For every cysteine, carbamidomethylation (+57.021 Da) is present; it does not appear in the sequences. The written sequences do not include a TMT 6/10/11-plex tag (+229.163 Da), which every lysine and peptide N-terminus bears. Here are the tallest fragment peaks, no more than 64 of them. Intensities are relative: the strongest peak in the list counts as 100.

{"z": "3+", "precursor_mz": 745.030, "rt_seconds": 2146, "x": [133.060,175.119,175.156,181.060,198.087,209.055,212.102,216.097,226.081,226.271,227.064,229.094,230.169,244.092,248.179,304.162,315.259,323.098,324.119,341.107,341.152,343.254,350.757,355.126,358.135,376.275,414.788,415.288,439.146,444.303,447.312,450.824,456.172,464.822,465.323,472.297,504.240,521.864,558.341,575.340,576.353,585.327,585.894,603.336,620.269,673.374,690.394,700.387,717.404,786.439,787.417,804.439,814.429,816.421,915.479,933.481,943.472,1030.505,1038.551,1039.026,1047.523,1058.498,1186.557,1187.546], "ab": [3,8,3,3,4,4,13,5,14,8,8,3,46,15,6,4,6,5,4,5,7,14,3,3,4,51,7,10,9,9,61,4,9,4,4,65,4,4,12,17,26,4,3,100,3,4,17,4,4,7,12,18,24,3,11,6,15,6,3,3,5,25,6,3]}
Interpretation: LEMPNEDQNENNEAK
How sure: 0.99
Modifications: only the fixed ones
Calculated monoisotopic mass: 2232.0734 Da
Cleavages seen: 14 of 14
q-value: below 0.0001
Fragment ions:
- internal PN, 212.102
- internal NE-CO, 216.097
- internal NE-H2O, 226.081
- internal NN, 229.094
- intact tag, 230.169
- internal NE, 244.092
- a1, 315.259
- b1, 343.254
- internal DQN, 358.135
- y1, 376.275
- a2, 444.303
- y2, 447.312
- internal PNED, 456.172
- b2, 472.297
- y3-H2O, 558.341
- a3, 575.340
- y3, 576.353
- b3-H2O, 585.327
- b3, 603.336
- y4-NH3, 673.374
- y4, 690.394
- b4, 700.387
- a5, 786.439
- y5-NH3, 787.417
- y5, 804.439
- b5, 814.429
- y6-H2O, 915.479
- y6, 933.481
- b6, 943.472
- y7-NH3, 1030.505
- y7, 1047.523
- b7, 1058.498
- b8, 1186.557

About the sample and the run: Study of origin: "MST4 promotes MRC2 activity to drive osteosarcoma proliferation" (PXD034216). Species: Homo sapiens. The proteins were cleaved with trypsin. How were the spectra acquired? On Orbitrap Fusion, using HCD.